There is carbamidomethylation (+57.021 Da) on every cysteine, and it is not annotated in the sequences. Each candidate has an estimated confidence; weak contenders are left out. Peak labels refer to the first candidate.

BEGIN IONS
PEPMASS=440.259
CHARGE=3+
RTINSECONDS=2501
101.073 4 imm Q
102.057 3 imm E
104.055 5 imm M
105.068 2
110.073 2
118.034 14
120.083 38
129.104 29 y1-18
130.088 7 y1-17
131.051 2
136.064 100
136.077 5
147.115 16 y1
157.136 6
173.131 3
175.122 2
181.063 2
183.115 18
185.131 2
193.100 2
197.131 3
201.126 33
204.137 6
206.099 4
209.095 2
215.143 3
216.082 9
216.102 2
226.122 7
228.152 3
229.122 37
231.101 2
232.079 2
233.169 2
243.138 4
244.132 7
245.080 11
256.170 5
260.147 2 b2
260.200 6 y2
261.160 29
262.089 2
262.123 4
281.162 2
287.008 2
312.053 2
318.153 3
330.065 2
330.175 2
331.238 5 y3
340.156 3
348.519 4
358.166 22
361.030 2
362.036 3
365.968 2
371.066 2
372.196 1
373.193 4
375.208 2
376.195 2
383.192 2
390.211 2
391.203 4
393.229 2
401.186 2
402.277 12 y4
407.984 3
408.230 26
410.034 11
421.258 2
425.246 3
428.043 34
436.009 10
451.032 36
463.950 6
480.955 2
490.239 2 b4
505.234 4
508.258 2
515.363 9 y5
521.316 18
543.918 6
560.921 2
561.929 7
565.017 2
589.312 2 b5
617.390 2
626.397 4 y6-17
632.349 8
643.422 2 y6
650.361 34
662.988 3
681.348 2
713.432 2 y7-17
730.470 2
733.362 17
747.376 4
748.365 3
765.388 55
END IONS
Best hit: MKTEVSQLAALK - strong
Mods: none; Share of listed intensity explained: 13%; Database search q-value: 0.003; Observed mass: 1317.755 Da

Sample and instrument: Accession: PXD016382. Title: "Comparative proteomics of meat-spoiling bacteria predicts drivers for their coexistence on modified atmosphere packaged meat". Sample details: material: bacterial cells; medium: meat simulation medium; time: exponential growth phase. Enzyme used for proteolysis: trypsin. Peptides were fragmented with HCD and the spectra were recorded on Q Exactive HF-X.